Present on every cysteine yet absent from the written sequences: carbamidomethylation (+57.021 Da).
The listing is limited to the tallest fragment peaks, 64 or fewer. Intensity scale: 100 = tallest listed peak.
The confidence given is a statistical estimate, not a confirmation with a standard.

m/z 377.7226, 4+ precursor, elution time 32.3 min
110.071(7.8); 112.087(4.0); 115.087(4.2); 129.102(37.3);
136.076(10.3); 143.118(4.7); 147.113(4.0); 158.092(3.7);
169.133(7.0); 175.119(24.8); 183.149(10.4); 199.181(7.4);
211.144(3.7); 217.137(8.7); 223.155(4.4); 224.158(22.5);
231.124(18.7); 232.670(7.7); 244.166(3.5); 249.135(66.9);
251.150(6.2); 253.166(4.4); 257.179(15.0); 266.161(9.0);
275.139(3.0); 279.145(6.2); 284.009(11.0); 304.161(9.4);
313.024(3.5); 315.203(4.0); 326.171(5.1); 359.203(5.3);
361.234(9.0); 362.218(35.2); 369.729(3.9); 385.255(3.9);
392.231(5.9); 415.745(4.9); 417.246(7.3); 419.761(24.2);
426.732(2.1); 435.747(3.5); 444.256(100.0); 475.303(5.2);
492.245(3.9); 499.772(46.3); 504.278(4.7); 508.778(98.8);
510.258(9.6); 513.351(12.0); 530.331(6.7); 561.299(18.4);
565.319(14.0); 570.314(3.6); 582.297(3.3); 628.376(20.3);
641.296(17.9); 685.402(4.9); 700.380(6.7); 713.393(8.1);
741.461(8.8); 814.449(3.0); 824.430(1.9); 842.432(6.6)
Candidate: KHIIEGLRGSLER
Probability: 0.99
Modified residues: none; Formula: C65H114N22O19; Theoretical neutral mass: 1506.8631 Da; Bond coverage: 11 of 12; Precursor neutral mass: 1506.861 Da
Peaks accounted for:
y8²⁺: 444.256
y9²⁺: 508.778
b2-NH3: 249.135
y9-H2O²⁺: 499.772
b3-NH3: 362.218
y1: 175.119
y5: 561.299
y10²⁺: 565.319
y2: 304.161
b2: 266.161
b3-H2O: 361.234
H immonium: 110.071
y3: 417.246
y6-NH3: 700.380
HI internal: 251.150
y6²⁺: 359.203
b4-NH3: 475.303
y7²⁺: 415.745
y4: 504.278
HI-CO internal: 223.155
R-NH3 immonium: 112.087
y1-NH3: 158.092
y8-NH3²⁺: 435.747

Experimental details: Source species: Homo sapiens. The protein sample was treated with trypsin for digestion. Ion dissociation was performed by HCD.